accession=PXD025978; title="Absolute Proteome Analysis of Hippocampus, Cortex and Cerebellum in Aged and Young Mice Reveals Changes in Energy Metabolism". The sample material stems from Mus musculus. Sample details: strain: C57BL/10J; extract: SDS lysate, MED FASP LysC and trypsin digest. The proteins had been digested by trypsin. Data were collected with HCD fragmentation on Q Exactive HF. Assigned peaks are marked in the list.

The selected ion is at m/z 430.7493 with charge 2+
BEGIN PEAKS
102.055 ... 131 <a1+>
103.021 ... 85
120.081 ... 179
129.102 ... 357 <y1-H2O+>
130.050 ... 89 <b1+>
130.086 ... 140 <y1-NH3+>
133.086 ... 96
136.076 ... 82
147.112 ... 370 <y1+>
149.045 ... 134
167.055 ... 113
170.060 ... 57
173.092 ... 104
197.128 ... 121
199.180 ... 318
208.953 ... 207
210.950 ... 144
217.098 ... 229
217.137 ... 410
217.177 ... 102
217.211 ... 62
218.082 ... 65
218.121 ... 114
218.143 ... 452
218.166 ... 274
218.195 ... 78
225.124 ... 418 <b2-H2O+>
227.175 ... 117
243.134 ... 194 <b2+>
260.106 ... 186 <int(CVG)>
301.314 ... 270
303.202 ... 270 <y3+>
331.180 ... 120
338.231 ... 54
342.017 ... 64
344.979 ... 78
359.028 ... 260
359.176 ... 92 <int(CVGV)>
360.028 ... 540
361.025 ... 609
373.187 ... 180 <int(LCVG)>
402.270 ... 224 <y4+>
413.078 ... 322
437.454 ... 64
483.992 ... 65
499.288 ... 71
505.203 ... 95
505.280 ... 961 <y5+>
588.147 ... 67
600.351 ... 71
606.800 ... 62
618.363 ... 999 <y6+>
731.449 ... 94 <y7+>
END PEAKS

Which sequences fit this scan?
- (+42.01)-SLLCVGVK [99%]

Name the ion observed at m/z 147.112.
m/z 147.112 = y1+; the last residue (K), charge 1+.

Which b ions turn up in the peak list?
b1 and b2.